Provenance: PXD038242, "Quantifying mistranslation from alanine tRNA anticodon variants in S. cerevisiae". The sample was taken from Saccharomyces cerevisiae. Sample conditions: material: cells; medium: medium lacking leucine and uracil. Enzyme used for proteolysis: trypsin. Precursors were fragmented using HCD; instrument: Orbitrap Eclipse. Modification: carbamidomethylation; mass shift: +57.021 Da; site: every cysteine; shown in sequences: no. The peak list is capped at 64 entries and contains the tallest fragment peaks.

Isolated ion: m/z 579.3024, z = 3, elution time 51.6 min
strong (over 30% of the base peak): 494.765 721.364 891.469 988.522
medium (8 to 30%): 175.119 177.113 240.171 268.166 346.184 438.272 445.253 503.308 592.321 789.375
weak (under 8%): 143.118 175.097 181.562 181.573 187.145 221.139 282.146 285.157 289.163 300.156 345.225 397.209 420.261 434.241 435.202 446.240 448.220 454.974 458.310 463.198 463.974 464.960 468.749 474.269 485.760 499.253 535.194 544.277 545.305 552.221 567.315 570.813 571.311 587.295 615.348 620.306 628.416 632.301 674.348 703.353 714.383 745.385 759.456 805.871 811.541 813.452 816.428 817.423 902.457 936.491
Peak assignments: y(1) at 175.119, y(2) at 345.225, y(3) at 474.269, y(4) at 545.305, y(5) at 674.348, y(6) at 789.375, y(7) at 902.457, b(2) at 285.157, b(3) at 448.220, b(5) at 620.306, b(7)-H2O at 816.428, b(10)-H2O 2+ at 587.295, imm(K(ac)) at 143.118
Putative IDs:
  NK(ac)YATLTIDEAEK(ac)R (about even, 40%)
Observed mass: 1734.885 Da